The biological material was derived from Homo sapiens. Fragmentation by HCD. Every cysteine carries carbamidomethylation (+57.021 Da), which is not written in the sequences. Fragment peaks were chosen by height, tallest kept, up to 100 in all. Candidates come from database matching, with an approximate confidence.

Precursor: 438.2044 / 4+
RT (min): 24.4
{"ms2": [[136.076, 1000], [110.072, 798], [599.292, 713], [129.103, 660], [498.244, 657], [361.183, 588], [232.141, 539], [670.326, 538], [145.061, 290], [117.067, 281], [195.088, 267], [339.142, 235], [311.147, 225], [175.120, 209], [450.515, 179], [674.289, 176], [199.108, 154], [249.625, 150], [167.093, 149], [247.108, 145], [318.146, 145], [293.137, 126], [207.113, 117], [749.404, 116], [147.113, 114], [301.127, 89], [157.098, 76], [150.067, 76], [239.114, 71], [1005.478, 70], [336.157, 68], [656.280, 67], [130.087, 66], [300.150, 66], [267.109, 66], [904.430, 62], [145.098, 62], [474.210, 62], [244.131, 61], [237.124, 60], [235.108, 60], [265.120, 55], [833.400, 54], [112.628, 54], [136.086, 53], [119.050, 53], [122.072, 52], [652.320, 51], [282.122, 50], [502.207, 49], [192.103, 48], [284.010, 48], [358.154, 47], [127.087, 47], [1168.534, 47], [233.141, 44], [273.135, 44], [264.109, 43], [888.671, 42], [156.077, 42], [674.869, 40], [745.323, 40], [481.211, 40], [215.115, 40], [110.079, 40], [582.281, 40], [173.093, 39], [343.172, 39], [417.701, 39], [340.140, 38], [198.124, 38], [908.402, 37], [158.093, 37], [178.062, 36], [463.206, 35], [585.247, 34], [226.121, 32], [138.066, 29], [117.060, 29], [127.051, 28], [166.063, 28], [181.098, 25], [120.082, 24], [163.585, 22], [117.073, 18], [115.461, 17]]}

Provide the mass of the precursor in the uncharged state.
With 1.00728 as the proton mass, (m/z − 1.00728) × 4 = 1748.788 Da.

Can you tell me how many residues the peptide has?
17 residues long.

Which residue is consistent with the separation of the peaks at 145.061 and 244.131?
The gap is 99.070, which matches valine (V), residue mass 99.068.

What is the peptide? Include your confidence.
- SGVGSGHYTAYATHEGR, probability 0.99

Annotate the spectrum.
136.076: immonium Y
110.072: immonium H
599.292: y5+
129.103: internal-GV-CO
498.244: y4+
361.183: y3+
232.141: y2+
670.326: y6+
145.061: b2+
117.067: a2+
195.088: internal-GH
339.142: internal-GSGH
175.120: y1+
249.625: y4++
167.093: internal-GH-CO
247.108: internal-YT-H2O
318.146: internal-YTA-H2O
207.113: internal-AY-CO
157.098: internal-GV
239.114: internal-TH
1005.478: y9+
336.157: internal-YTA
300.150: y5++
267.109: internal-HE
904.430: y8+
145.098: internal-TA-CO
244.131: b3+
237.124: internal-YT-CO
235.108: internal-AY
265.120: internal-YT
833.400: y7+
652.320: y6-H2O+
282.122: internal-SGH
358.154: internal-GHY
1168.534: y10+
264.109: internal-SGH-H2O
745.323: b8+
481.211: y4-NH3+
215.115: y2-NH3+
173.093: internal-TA
343.172: y3-H2O+
158.093: y1-NH3+
226.121: b3-H2O+
127.051: b2-H2O+
181.098: y3++